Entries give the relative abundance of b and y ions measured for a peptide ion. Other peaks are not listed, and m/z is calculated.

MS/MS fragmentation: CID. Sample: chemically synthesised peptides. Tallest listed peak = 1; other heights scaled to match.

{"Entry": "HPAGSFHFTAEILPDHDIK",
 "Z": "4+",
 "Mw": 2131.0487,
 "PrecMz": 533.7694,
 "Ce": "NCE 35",
 "peak_list": [[624.960, 1.00, "b17+++"], [648.312, 0.81, "b12++"], [724.362, 0.56, "y6+"], [591.770, 0.52, "b11++"], [665.671, 0.29, "y18+++"], [362.685, 0.25, "y6++"], [260.197, 0.23, "y2+"], [704.854, 0.13, "b13++"], [633.320, 0.07, "y17+++"], [235.119, 0.05, "b2+"], [512.283, 0.05, "y4+"], [367.672, 0.05, "b7++"], [626.333, 0.05, "y11++"], [419.227, 0.04, "y7++"], [699.867, 0.04, "y12++"], [627.310, 0.04, "y5+"], [470.238, 0.03, "b13+++"], [475.769, 0.03, "y8++"], [662.655, 0.03, "b18+++"], [242.126, 0.03, "y6+++"], [597.278, 0.02, "b6+"], [441.206, 0.02, "b8++"], [734.337, 0.02, "b7+"], [491.730, 0.01, "b9++"], [837.446, 0.01, "y7+"], [466.914, 0.01, "y12+++"], [950.531, 0.01, "y8+"], [575.809, 0.01, "y10++"], [609.641, 0.01, "y16+++"], [768.396, 0.01, "y13++"], [432.544, 0.01, "b12+++"], [993.479, 0.01, "b18++"], [586.618, 0.01, "b16+++"], [256.645, 0.01, "y4++"], [502.589, 0.01, "b14+++"], [949.476, 0.01, "y17++"], [375.224, 0.01, "y3+"], [314.158, 0.01, "y5++"], [1182.533, 0.01, "b11+"], [810.894, 0.01, "b15++"], [450.210, 0.01, "b5+"], [540.290, 0.01, "y9++"], [881.405, 0.01, "b8+"], [913.957, 0.01, "y16++"], [317.515, 0.01, "y8+++"], [982.453, 0.01, "b9+"], [279.820, 0.01, "y7+++"], [294.473, 0.01, "b8+++"], [384.208, 0.01, "y10+++"], [306.156, 0.01, "b3+"], [351.835, 0.01, "b10+++"], [299.143, 0.01, "b6++"], [879.423, 0.01, "b16++"], [171.432, 0.01, "y4+++"], [885.446, 0.01, "y15++"], [1053.490, 0.01, "b10+"], [188.116, 0.01, "y3++"], [245.450, 0.01, "b7+++"], [1079.573, 0.01, "y9+"], [1150.610, 0.01, "y10+"]]}

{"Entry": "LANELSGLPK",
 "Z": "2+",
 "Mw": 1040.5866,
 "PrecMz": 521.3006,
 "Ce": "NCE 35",
 "peak_list": [[857.473, 1.00, "y8+"], [244.166, 0.74, "y2+"], [501.303, 0.55, "y5+"], [614.387, 0.55, "y6+"], [429.240, 0.47, "y8++"], [798.436, 0.47, "b8+"], [743.430, 0.25, "y7+"], [428.214, 0.25, "b4+"], [414.271, 0.24, "y4+"], [185.128, 0.19, "b2+"], [541.298, 0.18, "b5+"], [928.510, 0.11, "y9+"], [357.250, 0.11, "y3+"], [628.330, 0.09, "b6+"], [299.171, 0.08, "b3+"], [464.759, 0.04, "y9++"], [685.352, 0.03, "b7+"], [895.488, 0.03, "b9+"], [372.219, 0.01, "y7++"], [147.113, 0.01, "y1+"], [251.155, 0.01, "y5++"]]}

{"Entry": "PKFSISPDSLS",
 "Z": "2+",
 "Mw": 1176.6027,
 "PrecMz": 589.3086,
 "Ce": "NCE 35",
 "peak_list": [[573.340, 1.00, "b5+"], [518.246, 0.73, "y5+"], [660.372, 0.71, "b6+"], [605.278, 0.64, "y6+"], [536.787, 0.57, "b10++"], [872.451, 0.28, "b8+"], [959.483, 0.26, "b9+"], [480.245, 0.20, "b9++"], [952.462, 0.15, "y9+"], [226.155, 0.11, "b2+"], [436.729, 0.10, "b8++"], [460.255, 0.09, "b4+"], [373.223, 0.08, "b3+"], [1072.567, 0.06, "b10+"], [757.424, 0.05, "b7+"], [219.134, 0.04, "y2+"], [718.362, 0.04, "y7+"], [805.394, 0.04, "y8+"], [306.166, 0.03, "y3+"], [1080.557, 0.03, "y10+"], [421.193, 0.03, "y4+"], [540.782, 0.03, "y10++"], [379.216, 0.01, "b7++"], [287.173, 0.01, "b5++"]]}

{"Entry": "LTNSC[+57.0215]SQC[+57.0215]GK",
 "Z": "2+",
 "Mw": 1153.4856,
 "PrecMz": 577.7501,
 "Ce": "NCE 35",
 "peak_list": [[940.361, 1.00, "y8+"], [470.684, 0.80, "y8++"], [826.318, 0.45, "y7+"], [521.208, 0.40, "y9++"], [739.286, 0.34, "y6+"], [364.165, 0.33, "y3+"], [492.223, 0.31, "y4+"], [416.214, 0.15, "b4+"], [215.139, 0.11, "b2+"], [791.335, 0.09, "b7+"], [663.277, 0.07, "b6+"], [1008.387, 0.07, "b9+"], [204.134, 0.07, "y2+"], [370.147, 0.06, "y6++"], [1041.409, 0.04, "y9+"], [329.182, 0.04, "b3+"], [951.366, 0.03, "b8+"], [290.131, 0.01, "y5++"]]}

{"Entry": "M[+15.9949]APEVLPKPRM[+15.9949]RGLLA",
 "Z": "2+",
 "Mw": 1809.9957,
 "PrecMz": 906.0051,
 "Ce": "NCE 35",
 "peak_list": [[683.921, 1.00, "y12++"], [861.481, 0.78, "b15++"], [796.969, 0.47, "y14++"], [832.482, 0.40, "y7+"], [832.487, 0.40, "y15++"], [657.328, 0.31, "b6+"], [719.887, 0.25, "b12++"], [1154.683, 0.23, "y10+"], [882.475, 0.19, "b8+"], [634.387, 0.16, "y11++"], [577.845, 0.15, "y10++"], [804.939, 0.15, "b14++"], [544.244, 0.14, "b5+"], [929.535, 0.13, "y8+"], [676.381, 0.12, "y6+"], [1135.629, 0.10, "b10+"], [529.319, 0.09, "y9++"], [529.346, 0.09, "y5+"], [748.397, 0.05, "b13++"], [748.443, 0.05, "y13++"], [1267.767, 0.05, "y11+"], [445.175, 0.04, "b4+"], [1282.665, 0.03, "b11+"], [754.380, 0.02, "b7+"], [568.318, 0.02, "b10++"], [1366.835, 0.02, "y12+"], [465.271, 0.01, "y8++"], [1438.766, 0.01, "b12+"], [1495.787, 0.01, "b13+"], [1495.878, 0.01, "y13+"], [316.133, 0.01, "b3+"], [316.223, 0.01, "y3+"], [1057.630, 0.01, "y9+"], [490.268, 0.01, "b9++"], [979.528, 0.01, "b9+"], [373.245, 0.01, "y4+"], [1721.955, 0.01, "b15+"], [1592.931, 0.01, "y14+"]]}

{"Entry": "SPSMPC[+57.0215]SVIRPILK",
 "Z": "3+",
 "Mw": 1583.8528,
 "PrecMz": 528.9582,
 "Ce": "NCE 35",
 "peak_list": [[700.891, 1.00, "y12++"], [591.855, 0.83, "y10++"], [500.217, 0.50, "b5+"], [657.375, 0.29, "y11++"], [185.092, 0.09, "b2+"], [719.881, 0.08, "b13++"], [403.165, 0.05, "b4+"], [749.418, 0.04, "y13++"], [663.339, 0.03, "b12++"], [260.197, 0.03, "y2+"], [272.124, 0.03, "b3+"], [959.432, 0.02, "b9+"], [543.329, 0.02, "y9++"], [470.334, 0.01, "y4+"], [739.519, 0.01, "y6+"], [925.619, 0.01, "y8+"], [626.435, 0.01, "y5+"], [463.313, 0.01, "y8++"], [606.797, 0.01, "b11++"], [373.281, 0.01, "y3+"], [419.797, 0.01, "y7++"], [370.263, 0.01, "y6++"], [558.270, 0.01, "b10++"], [838.587, 0.01, "y7+"], [846.348, 0.01, "b8+"], [1182.703, 0.01, "y10+"], [1085.650, 0.01, "y9+"], [747.280, 0.01, "b7+"], [313.721, 0.01, "y5++"], [187.144, 0.01, "y3++"], [1115.534, 0.01, "b10+"], [147.113, 0.01, "y1+"], [1212.586, 0.01, "b11+"]]}

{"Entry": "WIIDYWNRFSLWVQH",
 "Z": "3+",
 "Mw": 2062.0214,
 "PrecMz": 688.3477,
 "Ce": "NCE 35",
 "peak_list": [[882.436, 1.00, "y13++"], [825.894, 0.24, "y12++"], [768.381, 0.07, "y11++"], [569.283, 0.07, "y4+"], [938.978, 0.06, "y14++"], [593.809, 0.06, "y9++"], [300.171, 0.05, "b2+"], [647.822, 0.05, "b9++"], [574.288, 0.03, "b8++"], [769.399, 0.03, "y6+"], [840.920, 0.02, "b12++"], [916.468, 0.02, "y7+"], [383.204, 0.02, "y3+"], [413.255, 0.02, "b3+"], [890.454, 0.02, "b13++"], [285.145, 0.01, "y4++"], [536.788, 0.01, "y8++"], [528.282, 0.01, "b4+"], [877.424, 0.01, "b6+"], [682.367, 0.01, "y5+"], [747.880, 0.01, "b11++"], [991.467, 0.01, "b7+"], [1072.569, 0.01, "y8+"], [691.338, 0.01, "b10++"], [691.345, 0.01, "b5+"], [284.135, 0.01, "y2+"], [1147.568, 0.01, "b8+"], [385.203, 0.01, "y6++"], [1650.781, 0.01, "y12+"], [1494.753, 0.01, "b11+"], [1381.669, 0.01, "b10+"], [1186.612, 0.01, "y9+"], [1294.637, 0.01, "b9+"]]}

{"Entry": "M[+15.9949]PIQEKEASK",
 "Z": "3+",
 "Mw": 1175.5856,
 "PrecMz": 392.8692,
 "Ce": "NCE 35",
 "peak_list": [[515.282, 1.00, "y9++"], [515.747, 1.00, "b9++"], [466.756, 0.30, "y8++"], [305.182, 0.12, "y3+"], [472.231, 0.10, "b8++"], [358.180, 0.10, "b3+"], [434.225, 0.08, "y4+"], [410.214, 0.08, "y7++"], [281.663, 0.08, "y5++"], [346.185, 0.05, "y6++"], [147.113, 0.05, "y1+"], [245.095, 0.04, "b2+"], [486.238, 0.04, "b4+"], [217.616, 0.03, "y4++"], [234.145, 0.03, "y2+"], [615.281, 0.03, "b5+"], [562.320, 0.02, "y5+"], [436.713, 0.02, "b7++"], [153.095, 0.02, "y3++"], [819.421, 0.01, "y7+"], [691.362, 0.01, "y6+"], [743.376, 0.01, "b6+"], [943.455, 0.01, "b8+"], [932.505, 0.01, "y8+"], [117.576, 0.01, "y2++"]]}

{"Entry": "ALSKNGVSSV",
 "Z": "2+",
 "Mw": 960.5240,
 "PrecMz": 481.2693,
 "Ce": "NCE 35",
 "peak_list": [[777.410, 1.00, "y8+"], [422.730, 0.39, "b9++"], [670.388, 0.34, "b7+"], [185.128, 0.26, "b2+"], [757.420, 0.19, "b8+"], [292.150, 0.17, "y3+"], [205.118, 0.14, "y2+"], [445.751, 0.13, "y9++"], [389.209, 0.11, "y8++"], [844.452, 0.10, "b9+"], [391.219, 0.09, "y4+"], [690.378, 0.08, "y7+"], [400.255, 0.07, "b4+"], [562.283, 0.06, "y6+"], [272.160, 0.04, "b3+"], [571.320, 0.03, "b6+"], [379.214, 0.03, "b8++"], [448.240, 0.02, "y5+"], [514.298, 0.02, "b5+"], [345.693, 0.01, "y7++"], [286.164, 0.01, "b6++"], [890.494, 0.01, "y9+"]]}

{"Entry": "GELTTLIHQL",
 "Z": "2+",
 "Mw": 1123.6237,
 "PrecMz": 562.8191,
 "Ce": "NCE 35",
 "peak_list": [[397.219, 1.00, "y3+"], [510.303, 0.95, "y4+"], [728.419, 0.55, "b7+"], [615.335, 0.50, "b6+"], [825.483, 0.40, "y7+"], [623.388, 0.37, "y5+"], [724.435, 0.36, "y6+"], [469.787, 0.30, "y8++"], [401.203, 0.21, "b4+"], [497.272, 0.16, "b9++"], [938.567, 0.13, "y8+"], [865.478, 0.13, "b8+"], [502.251, 0.11, "b5+"], [300.155, 0.11, "b3+"], [187.071, 0.08, "b2+"], [260.160, 0.07, "y2+"], [534.308, 0.06, "y9++"], [993.536, 0.04, "b9+"], [413.245, 0.02, "y7++"], [433.243, 0.01, "b8++"], [312.197, 0.01, "y5++"]]}

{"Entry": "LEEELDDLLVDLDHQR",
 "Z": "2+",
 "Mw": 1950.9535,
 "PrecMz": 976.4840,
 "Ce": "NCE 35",
 "peak_list": [[783.374, 1.00, "y6+"], [882.443, 0.68, "y7+"], [995.527, 0.56, "y8+"], [668.347, 0.45, "y5+"], [1108.611, 0.41, "y9+"], [1223.638, 0.39, "y10+"], [440.236, 0.33, "y3+"], [855.421, 0.29, "y14++"], [957.441, 0.27, "b8+"], [1338.665, 0.26, "y11+"], [844.357, 0.23, "b7+"], [1070.525, 0.21, "b9+"], [1169.594, 0.17, "b10+"], [555.263, 0.15, "y4+"], [729.330, 0.11, "b6+"], [1284.621, 0.09, "b11+"], [726.378, 0.08, "y12++"], [1451.749, 0.08, "y12+"], [919.942, 0.07, "y15++"], [614.303, 0.07, "b5+"], [501.219, 0.06, "b4+"], [1649.791, 0.06, "b14+"], [1777.849, 0.05, "b15+"], [372.177, 0.05, "b3+"], [889.428, 0.05, "b15++"], [825.399, 0.04, "b14++"], [303.178, 0.03, "y2+"], [1512.732, 0.03, "b13+"], [612.323, 0.03, "y10++"], [1397.705, 0.02, "b12+"], [1580.792, 0.02, "y13+"], [1709.834, 0.02, "y14+"], [498.267, 0.01, "y8++"]]}

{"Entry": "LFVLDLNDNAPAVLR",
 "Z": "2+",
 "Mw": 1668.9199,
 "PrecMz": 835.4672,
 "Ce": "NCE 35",
 "peak_list": [[555.361, 1.00, "y5+"], [969.511, 0.48, "y9+"], [1115.573, 0.41, "b10+"], [1197.622, 0.39, "y11+"], [1082.595, 0.25, "y10+"], [855.468, 0.25, "y8+"], [626.398, 0.20, "y6+"], [740.441, 0.17, "y7+"], [1310.706, 0.15, "y12+"], [1382.731, 0.15, "b13+"], [288.203, 0.14, "y2+"], [701.423, 0.14, "b6+"], [588.339, 0.12, "b5+"], [655.857, 0.11, "y12++"], [705.391, 0.11, "y13++"], [360.228, 0.10, "b3+"], [1495.816, 0.09, "b14+"], [930.493, 0.08, "b8+"], [815.466, 0.06, "b7+"], [387.271, 0.06, "y3+"], [473.312, 0.06, "b4+"], [1044.536, 0.06, "b9+"], [261.160, 0.05, "b2+"], [778.925, 0.04, "y14++"], [1283.663, 0.04, "b12+"], [458.309, 0.03, "y4+"], [1409.775, 0.03, "y13+"], [541.801, 0.01, "y10++"], [428.238, 0.01, "y8++"], [599.315, 0.01, "y11++"], [1212.626, 0.01, "b11+"], [485.259, 0.01, "y9++"], [1556.843, 0.01, "y14+"]]}

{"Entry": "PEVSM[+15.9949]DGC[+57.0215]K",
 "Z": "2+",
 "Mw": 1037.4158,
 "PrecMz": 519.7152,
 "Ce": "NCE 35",
 "peak_list": [[812.328, 1.00, "y7+"], [713.259, 0.60, "y6+"], [227.103, 0.52, "b2+"], [364.165, 0.31, "y3+"], [675.265, 0.25, "b6+"], [326.171, 0.21, "b3+"], [479.192, 0.20, "y4+"], [941.370, 0.18, "y8+"], [471.189, 0.12, "y8++"], [626.227, 0.10, "y5+"], [406.667, 0.06, "y7++"], [560.238, 0.04, "b5+"], [413.203, 0.04, "b4+"], [892.318, 0.04, "b8+"], [357.133, 0.02, "y6++"], [307.143, 0.02, "y2+"], [732.287, 0.02, "b7+"], [240.100, 0.02, "y4++"], [147.113, 0.01, "y1+"]]}

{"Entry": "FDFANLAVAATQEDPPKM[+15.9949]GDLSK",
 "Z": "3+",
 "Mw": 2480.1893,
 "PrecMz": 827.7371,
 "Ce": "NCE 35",
 "peak_list": [[887.438, 1.00, "y17++"], [851.919, 0.51, "y16++"], [1001.002, 0.49, "y19++"], [802.385, 0.49, "y15++"], [1110.054, 0.42, "y21++"], [1036.520, 0.36, "y20++"], [943.980, 0.30, "y18++"], [766.867, 0.22, "y14++"], [988.513, 0.20, "y9+"], [494.760, 0.17, "y9++"], [708.335, 0.16, "b6+"], [731.348, 0.11, "y13++"], [878.441, 0.08, "b8+"], [779.372, 0.07, "b7+"], [1167.568, 0.06, "y22++"], [1168.049, 0.06, "b22++"], [949.478, 0.06, "b9+"], [410.171, 0.06, "b3+"], [595.251, 0.04, "b5+"], [481.208, 0.04, "b4+"], [680.824, 0.04, "y12++"], [1493.691, 0.03, "b14+"], [446.234, 0.03, "y8++"], [263.103, 0.03, "b2+"], [1020.515, 0.02, "b10+"], [1232.583, 0.02, "y11+"], [1121.563, 0.02, "b11+"], [666.313, 0.01, "y6+"], [347.229, 0.01, "y3+"], [794.408, 0.01, "y7+"], [1249.621, 0.01, "b12+"], [1124.533, 0.01, "b21++"], [552.274, 0.01, "y10++"], [1103.540, 0.01, "y10+"], [891.460, 0.01, "y8+"], [519.277, 0.01, "y5+"], [908.449, 0.01, "b17++"], [1378.664, 0.01, "b13+"], [462.256, 0.01, "y4+"], [260.142, 0.01, "y5++"], [1010.478, 0.01, "b19++"], [1360.641, 0.01, "y12+"]]}